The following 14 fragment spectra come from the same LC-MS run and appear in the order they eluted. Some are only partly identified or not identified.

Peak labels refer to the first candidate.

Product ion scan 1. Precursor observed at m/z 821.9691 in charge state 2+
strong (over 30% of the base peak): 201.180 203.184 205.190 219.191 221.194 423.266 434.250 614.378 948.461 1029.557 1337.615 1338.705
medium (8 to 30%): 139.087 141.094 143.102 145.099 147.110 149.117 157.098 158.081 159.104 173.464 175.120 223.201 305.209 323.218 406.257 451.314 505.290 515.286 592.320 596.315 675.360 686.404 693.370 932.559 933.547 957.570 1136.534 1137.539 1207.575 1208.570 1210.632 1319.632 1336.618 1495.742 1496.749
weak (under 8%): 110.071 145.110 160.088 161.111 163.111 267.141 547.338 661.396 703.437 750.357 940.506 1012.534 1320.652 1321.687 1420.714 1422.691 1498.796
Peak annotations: 305.21 = intact tag | 406.26 = a1 | 434.25 = b1 | 451.31 = y1 | 515.29 = b7^2 | 547.34 = b2 | 614.38 = y2 | 686.40 = b3-NH3 | 703.44 = b3 | 940.51 = y6 | 1012.53 = b7-NH3 | 1029.56 = b7
Best hit: (itraq8)-EIRPGGN(deam)YK(itraq8)
Reliability: near certain, 98%
Calculated mass: 1641.9300 Da
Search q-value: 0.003
Stretches of unproven order: P4-N7

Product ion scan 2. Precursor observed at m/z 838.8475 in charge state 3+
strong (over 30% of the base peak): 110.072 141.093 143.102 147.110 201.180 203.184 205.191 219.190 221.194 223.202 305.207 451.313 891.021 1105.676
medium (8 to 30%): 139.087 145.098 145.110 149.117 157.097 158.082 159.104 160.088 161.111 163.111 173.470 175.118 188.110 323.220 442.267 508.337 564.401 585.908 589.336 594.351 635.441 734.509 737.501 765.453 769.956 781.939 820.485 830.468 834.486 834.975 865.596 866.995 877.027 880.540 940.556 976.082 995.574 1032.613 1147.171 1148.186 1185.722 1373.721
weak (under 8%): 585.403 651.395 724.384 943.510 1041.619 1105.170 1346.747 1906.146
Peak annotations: 305.21 = intact tag | 451.31 = y1 | 564.40 = y2 | 585.40 = b2^2 | 585.91 = b2^2 M+1 | 635.44 = y3 | 734.51 = y4 | 737.50 = b1 | 769.96 = b5^2 | 834.49 = b6^2 | 880.54 = y10-H2O^2 | 891.02 = b7^2 | 940.56 = b8^2 | 976.08 = b9^2 | 1032.61 = b10^2 | 1105.68 = y7
Best hit: (itraq8)-K(itraq8)K(itraq8)E(-h2o)EEELVALK(itraq8)
Reliability: long shot, 30%
Competing matches: (itraq8)-K(itraq8)K(itraq8)EE(-h2o)EELVALK(itraq8) (long shot, 30%); (itraq8)-K(itraq8)K(itraq8)EEE(-h2o)ELVALK(itraq8) (long shot, 25%)

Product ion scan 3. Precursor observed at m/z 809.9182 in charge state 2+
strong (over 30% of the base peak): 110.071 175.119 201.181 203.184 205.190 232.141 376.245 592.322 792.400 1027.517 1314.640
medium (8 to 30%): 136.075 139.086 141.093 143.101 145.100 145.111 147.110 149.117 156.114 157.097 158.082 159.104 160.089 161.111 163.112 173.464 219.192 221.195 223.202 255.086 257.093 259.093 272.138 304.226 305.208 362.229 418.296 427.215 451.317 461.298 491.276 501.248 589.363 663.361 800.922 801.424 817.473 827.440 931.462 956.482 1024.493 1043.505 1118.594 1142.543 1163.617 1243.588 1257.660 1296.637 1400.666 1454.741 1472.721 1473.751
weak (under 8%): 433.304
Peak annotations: 175.12 = y1 | 272.14 = y2-NH3 | 376.25 = b1 | 592.32 = b3 | 663.36 = b4 | 792.40 = b5 | 800.92 = precursor-H2O^2 | 801.42 = precursor-H2O^2 M+1 | 827.44 = y8 | 956.48 = y9 | 1027.52 = y10 | 1142.54 = y11 | 1243.59 = y12
Best hit: (itraq8)-ATDAEAD(-h2o)VASLNR
Reliability: toss-up, 60%
Competing matches: (itraq8)-ATDAEADVAS(-h2o)LNR (long shot, 25%)

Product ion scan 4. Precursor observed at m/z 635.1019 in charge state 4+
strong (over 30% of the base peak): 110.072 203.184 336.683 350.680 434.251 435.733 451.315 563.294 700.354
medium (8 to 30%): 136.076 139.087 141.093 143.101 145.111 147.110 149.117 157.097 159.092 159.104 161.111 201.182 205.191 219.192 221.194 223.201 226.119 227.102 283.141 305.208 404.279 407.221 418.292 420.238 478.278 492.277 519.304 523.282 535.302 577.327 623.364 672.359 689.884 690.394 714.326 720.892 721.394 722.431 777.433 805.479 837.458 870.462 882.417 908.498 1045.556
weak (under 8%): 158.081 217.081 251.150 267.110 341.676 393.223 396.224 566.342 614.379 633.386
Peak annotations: 110.07 = Imm-H | 157.10 = internal VG | 226.12 = internal PQ | 251.15 = internal HL | 267.11 = internal EH | 283.14 = internal GPQ | 341.68 = b3-H2O^2 | 350.68 = b3^2 | 396.22 = internal LGPQ | 407.22 = b4^2 | 434.25 = b1 | 435.73 = b5^2 | 451.32 = y1 | 492.28 = b6^2 | 523.28 = y7^2 | 535.30 = a2 | 563.29 = b2 | 566.34 = y2 | 577.33 = b8^2 | 623.36 = y3 | 672.36 = a3 | 689.88 = b10^2 | 700.35 = b3 | 720.89 = y11^2 | 721.39 = y11^2 M+1 | 722.43 = y4 | 777.43 = y12^2 | 837.46 = y5 | 870.46 = b5 | 908.50 = y6 | 1045.56 = y7
Best hit: (itraq8)-EEHLGILGPQLHADVGDK(itraq8) as its M+1 isotope
Reliability: near certain, 99%
Calculated mass: 2535.3907 Da
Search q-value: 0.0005
Stretches of unproven order: P9-Q10

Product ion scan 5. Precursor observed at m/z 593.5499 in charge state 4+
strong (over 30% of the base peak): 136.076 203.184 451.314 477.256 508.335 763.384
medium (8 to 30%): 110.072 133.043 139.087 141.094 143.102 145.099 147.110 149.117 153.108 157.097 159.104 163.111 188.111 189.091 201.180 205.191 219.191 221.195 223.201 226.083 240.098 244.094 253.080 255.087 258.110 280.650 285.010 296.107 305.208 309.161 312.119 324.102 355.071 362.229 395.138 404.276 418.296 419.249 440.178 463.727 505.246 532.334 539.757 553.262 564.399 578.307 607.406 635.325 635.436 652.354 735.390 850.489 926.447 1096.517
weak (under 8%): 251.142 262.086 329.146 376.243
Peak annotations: 133.04 = Imm-C(cam) | 136.08 = Imm-Y | 305.21 = intact tag | 362.23 = b1 | 395.14 = internal C(cam)YA | 451.31 = y1 | 477.26 = b2 | 508.34 = y2 | 578.31 = b3 | 607.41 = y3 | 635.33 = b4 | 735.39 = a5 | 763.38 = b5 | 850.49 = y5 | 926.45 = b6
Best hit: (itraq8)-GDTGQYTC(cam)YAVNEVGK(itraq8) as its M+1 isotope
Reliability: near certain, 99%
Calculated mass: 2369.1783 Da
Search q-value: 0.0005
Stretches of unproven order: T7-V11, N12-E13

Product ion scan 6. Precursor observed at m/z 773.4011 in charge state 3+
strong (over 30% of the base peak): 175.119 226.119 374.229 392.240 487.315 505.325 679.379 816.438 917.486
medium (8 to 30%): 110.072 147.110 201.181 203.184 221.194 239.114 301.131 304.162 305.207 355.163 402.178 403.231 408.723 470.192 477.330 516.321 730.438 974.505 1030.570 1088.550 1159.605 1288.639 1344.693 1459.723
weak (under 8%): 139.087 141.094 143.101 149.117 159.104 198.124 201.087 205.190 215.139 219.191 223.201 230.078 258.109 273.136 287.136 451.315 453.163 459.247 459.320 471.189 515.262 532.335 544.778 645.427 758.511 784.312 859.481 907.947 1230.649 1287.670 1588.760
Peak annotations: 110.07 = Imm-H | 175.12 = y1 | 198.12 = internal PQ-CO | 201.09 = internal AE | 215.14 = internal IT | 226.12 = internal PQ | 230.08 = internal DGG | 239.11 = internal TH | 258.11 = internal QE | 273.14 = internal HY-CO | 287.14 = y2-NH3 | 301.13 = internal HY | 304.16 = y2 | 355.16 = internal PQE | 402.18 = internal THY | 403.23 = y3 | 408.72 = y6^2 | 459.25 = y7^2 | 470.19 = internal PQED | 477.33 = a2 | 487.32 = b2-H2O | 505.33 = b2 | 515.26 = internal ITHY | 679.38 = y5 | 730.44 = b4 | 816.44 = y6 | 859.48 = b5 | 917.49 = y7 | 974.51 = b6 | 1030.57 = y8 | 1088.55 = b8 | 1159.61 = precursor^2 | 1230.65 = y10 | 1287.67 = y11 | 1288.64 = b10 | 1344.69 = y12 | 1459.72 = y13 | 1588.76 = y14
Best hit: (itraq8)-SLPQEDGGAEITHYIVER
Reliability: near certain, 99%
Calculated mass: 2317.1857 Da
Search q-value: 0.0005
Stretches of unproven order: S1-L2, P3-Q4, A9-E10, Y14-I15

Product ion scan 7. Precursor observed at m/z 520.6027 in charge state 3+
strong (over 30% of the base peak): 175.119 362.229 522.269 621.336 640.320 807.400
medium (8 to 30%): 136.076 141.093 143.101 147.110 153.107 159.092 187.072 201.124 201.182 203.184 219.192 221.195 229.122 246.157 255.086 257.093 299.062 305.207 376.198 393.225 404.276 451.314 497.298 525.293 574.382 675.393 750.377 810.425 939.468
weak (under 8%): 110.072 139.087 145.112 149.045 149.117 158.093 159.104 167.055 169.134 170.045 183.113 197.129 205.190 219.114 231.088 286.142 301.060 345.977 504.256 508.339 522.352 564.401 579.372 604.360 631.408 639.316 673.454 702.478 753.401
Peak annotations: 136.08 = Imm-Y | 158.09 = y1-NH3 | 175.12 = y1 | 187.07 = internal GE | 219.11 = internal FA | 246.16 = y2 | 286.14 = internal DLG | 362.23 = b1 | 376.20 = y3-NH3 | 393.23 = y3 | 497.30 = a2 | 504.26 = y4-H2O | 522.27 = y4 | 525.29 = b2 | 621.34 = y5 | 640.32 = b3 | 750.38 = y6 | 753.40 = b4 | 807.40 = y7 | 810.43 = b5 | 939.47 = b6
Best hit: (itraq8)-GYDLGEVEFAR
Reliability: near certain, 99%
Calculated mass: 1558.7934 Da
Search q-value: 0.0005
Stretches of unproven order: none

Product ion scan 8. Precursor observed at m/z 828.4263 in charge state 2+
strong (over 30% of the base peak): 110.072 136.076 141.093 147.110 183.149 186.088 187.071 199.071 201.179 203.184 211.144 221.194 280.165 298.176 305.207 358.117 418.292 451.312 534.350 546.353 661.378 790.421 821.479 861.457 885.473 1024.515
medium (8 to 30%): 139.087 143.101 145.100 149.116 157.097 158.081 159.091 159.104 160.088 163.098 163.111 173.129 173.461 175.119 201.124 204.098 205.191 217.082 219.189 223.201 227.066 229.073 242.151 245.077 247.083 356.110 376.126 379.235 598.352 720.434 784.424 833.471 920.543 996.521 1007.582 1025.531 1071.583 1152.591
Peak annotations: 136.08 = Imm-Y | 186.09 = y2-H2O | 187.07 = y2-NH3 | 204.10 = y2 | 418.29 = b1 | 546.35 = b2 | 661.38 = b3 | 790.42 = b4 | 861.46 = b5 | 996.52 = a6 | 1024.52 = b6 | 1152.59 = b7
Best hit: (itraq8)-LQDEAYQVSLQG as its M+1 isotope
Reliability: near certain, 98%
Calculated mass: 1653.8517 Da
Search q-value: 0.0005
From protein: Dystrobrevin alpha (DTNA, A0A8D0QKB7)
Stretches of unproven order: V8-L10, Q11-G12

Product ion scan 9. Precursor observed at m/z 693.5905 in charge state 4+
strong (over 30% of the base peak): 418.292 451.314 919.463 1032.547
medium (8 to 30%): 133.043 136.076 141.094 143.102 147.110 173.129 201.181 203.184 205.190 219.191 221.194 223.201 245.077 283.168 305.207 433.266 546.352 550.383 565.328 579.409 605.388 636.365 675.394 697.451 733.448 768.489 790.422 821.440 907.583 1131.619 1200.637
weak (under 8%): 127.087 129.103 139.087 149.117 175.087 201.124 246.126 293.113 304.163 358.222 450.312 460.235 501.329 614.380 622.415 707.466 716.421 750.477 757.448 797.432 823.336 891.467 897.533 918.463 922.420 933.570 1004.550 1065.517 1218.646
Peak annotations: 133.04 = Imm-C(cam) | 136.08 = Imm-Y | 418.29 = b1 | 451.31 = y1 | 501.33 = b2-CH4SO | 550.38 = y2 | 565.33 = b2 | 636.37 = b3 | 697.45 = y3 | 750.48 = y4-H2O | 757.45 = b5-CH4SO | 768.49 = y4 | 821.44 = b5 | 897.53 = y5 | 1065.52 = b7
Best hit: (itraq8)-LM(ox)AGQEDSN(deam)GC(cam)INYEAFVK(itraq8)
Reliability: likely, 70%
Competing matches: (itraq8)-LM(ox)AGQEDSNGC(cam)IN(deam)YEAFVK(itraq8) (long shot, 10%); (itraq8)-LM(ox)AGQEDSNGC(cam)INYEAFVK(itraq8) as its M+1 isotope (long shot, 5%)

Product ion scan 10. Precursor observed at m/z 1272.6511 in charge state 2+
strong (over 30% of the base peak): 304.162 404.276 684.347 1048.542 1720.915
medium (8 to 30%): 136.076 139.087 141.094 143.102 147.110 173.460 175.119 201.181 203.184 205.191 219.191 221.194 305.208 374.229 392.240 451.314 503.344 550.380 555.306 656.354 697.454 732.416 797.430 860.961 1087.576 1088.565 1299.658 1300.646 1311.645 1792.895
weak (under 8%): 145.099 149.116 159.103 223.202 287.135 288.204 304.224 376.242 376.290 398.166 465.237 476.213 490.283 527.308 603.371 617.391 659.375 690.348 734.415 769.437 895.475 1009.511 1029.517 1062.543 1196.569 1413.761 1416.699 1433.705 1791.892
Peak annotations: 136.08 = Imm-Y | 305.21 = intact tag | 376.29 = a1 | 404.28 = b1 | 451.31 = y1 | 503.34 = b2 | 550.38 = y2 | 617.39 = b3 | 697.45 = y3 | 732.42 = b4 | 895.48 = b5 | 1196.57 = b8
Best hit: (itraq8)-VVNDYGEDSSYAELFVK(itraq8) as its M+1 isotope
Reliability: near certain, 99%
Calculated mass: 2542.3053 Da
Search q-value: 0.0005
Stretches of unproven order: G6-D8, S9-L14

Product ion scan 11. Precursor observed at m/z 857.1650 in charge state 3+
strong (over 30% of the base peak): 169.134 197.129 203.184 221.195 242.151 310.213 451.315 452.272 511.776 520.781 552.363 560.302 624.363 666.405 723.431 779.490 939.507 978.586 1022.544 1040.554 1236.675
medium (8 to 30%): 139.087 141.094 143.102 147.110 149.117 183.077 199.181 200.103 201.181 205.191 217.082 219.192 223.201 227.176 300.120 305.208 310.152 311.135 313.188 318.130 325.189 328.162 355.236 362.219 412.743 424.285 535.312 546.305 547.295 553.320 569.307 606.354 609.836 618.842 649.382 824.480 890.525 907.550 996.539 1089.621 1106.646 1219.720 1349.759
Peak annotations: 169.13 = internal PV-CO | 197.13 = internal PV | 199.18 = internal LL-CO | 200.10 = internal QA | 217.08 = internal TD | 227.18 = internal LL | 242.15 = internal LQ | 300.12 = internal TDT-H2O | 310.21 = internal PVL | 313.19 = internal LQA | 318.13 = internal TDT | 328.16 = internal QAQ | 355.24 = internal LLQ | 424.29 = a1 | 451.32 = y1 | 535.31 = b2-H2O | 552.36 = y2 | 606.35 = b3-H2O | 624.36 = b3 | 649.38 = y3-NH3 | 666.41 = y3 | 723.43 = b4 | 779.49 = y4 | 824.48 = b5 | 890.53 = y5-NH3 | 907.55 = y5 | 939.51 = b6 | 978.59 = y6 | 1022.54 = b7-H2O | 1040.55 = b7 | 1089.62 = y7-NH3 | 1106.65 = y7 | 1219.72 = y8 | 1236.68 = b9 | 1349.76 = b10
Best hit: (itraq8)-FTAVTDTPVLLQAQLNTK(itraq8) as its M+1 isotope
Reliability: near certain, 99%
Calculated mass: 2567.4784 Da
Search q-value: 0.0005
Stretches of unproven order: F1-A3, P8-V9

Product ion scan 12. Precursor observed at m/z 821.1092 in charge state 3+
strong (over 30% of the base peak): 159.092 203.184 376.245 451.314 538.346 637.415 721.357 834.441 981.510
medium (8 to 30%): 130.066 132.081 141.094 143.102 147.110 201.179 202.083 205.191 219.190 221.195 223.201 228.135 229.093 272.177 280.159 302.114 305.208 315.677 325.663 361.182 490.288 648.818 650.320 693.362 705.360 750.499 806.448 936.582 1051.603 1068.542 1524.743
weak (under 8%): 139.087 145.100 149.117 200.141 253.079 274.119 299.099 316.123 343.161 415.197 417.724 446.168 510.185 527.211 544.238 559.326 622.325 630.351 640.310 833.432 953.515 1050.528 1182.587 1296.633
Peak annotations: 159.09 = Imm-W | 202.08 = internal SN | 228.14 = internal NL | 229.09 = internal NN | 274.12 = internal DW-CO | 302.11 = internal DW | 316.12 = internal SNN | 343.16 = internal NLD | 376.25 = b1 | 415.20 = internal LDW | 451.31 = y1 | 490.29 = b2 | 538.35 = y2 | 622.33 = a3 | 637.42 = y3 | 650.32 = b3 | 693.36 = a4 | 721.36 = b4 | 750.50 = y4 | 806.45 = a5 | 834.44 = b5 | 936.58 = y5 | 953.52 = a6 | 981.51 = b6 | 1050.53 = b7-H2O | 1051.60 = y6 | 1068.54 = b7 | 1182.59 = b8 | 1296.63 = b9 | 1524.74 = b11
Best hit: (itraq8)-ANC(cam)ALFSNNLDWLVSK(itraq8) as its M+1 isotope
Reliability: near certain, 99%
Calculated mass: 2459.3092 Da
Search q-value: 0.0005
Stretches of unproven order: none

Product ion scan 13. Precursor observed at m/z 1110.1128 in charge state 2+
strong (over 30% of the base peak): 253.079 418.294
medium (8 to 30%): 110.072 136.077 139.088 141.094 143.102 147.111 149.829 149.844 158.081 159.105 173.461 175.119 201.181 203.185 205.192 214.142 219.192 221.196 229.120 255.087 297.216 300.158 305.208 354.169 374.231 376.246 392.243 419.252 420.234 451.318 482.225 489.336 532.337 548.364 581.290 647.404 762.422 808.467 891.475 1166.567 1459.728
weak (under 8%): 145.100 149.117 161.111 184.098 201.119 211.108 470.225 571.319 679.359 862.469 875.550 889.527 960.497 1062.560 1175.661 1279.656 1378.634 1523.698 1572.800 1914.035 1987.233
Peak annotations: 175.12 = y1 | 392.24 = b1 | 647.40 = b4 | 889.53 = b6 | 960.50 = y8 | 1459.73 = y12 | 1572.80 = y13
Best hit: (itraq8)-SVGVLEQ(deam)QLVEVEETVR
Reliability: long shot, 25%
Competing matches: (itraq8)-SVGVLEQQLVEVEETVR as its M+1 isotope (long shot, 25%); (itraq8)-SVGVLEQQ(deam)LVEVEETVR (long shot, 20%)

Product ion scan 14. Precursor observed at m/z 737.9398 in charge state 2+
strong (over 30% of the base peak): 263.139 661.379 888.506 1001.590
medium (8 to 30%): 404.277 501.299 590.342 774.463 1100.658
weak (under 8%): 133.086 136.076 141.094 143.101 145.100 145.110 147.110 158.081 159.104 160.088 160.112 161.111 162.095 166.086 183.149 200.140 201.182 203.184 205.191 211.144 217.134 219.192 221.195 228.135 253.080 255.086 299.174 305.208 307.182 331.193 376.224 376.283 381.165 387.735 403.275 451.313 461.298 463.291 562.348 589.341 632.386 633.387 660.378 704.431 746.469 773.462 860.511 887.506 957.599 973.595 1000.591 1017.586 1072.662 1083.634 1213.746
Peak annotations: 228.14 = y2-H2O | 632.39 = b3 | 1017.59 = b7
Best hit: (itraq8)-LDVLSNALVIN
Reliability: long shot, 10%
Competing matches: (itraq8)-RPSTRRLER (long shot, 10%)

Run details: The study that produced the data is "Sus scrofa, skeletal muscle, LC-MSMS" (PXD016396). Biological source: Sus scrofa domesticus. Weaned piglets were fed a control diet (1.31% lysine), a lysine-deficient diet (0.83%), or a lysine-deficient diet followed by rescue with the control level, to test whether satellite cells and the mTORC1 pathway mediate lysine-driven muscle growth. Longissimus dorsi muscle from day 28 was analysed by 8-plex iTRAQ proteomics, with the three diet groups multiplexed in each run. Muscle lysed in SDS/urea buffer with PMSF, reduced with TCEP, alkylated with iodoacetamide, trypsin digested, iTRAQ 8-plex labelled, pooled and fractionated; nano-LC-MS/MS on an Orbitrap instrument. Conditions of this sample: run type: fraction series; strain: Duroc x Landrace x Large White crossbred; material: longissimus dorsi skeletal muscle; multiplexed diets: control (1.31% lysine), lysine deficiency (0.83% lysine), lysine rescue, pooled reference; fraction: 10. Proteins were digested with trypsin. The measurements used Orbitrap Fusion as the mass spectrometer and HCD for fragmentation.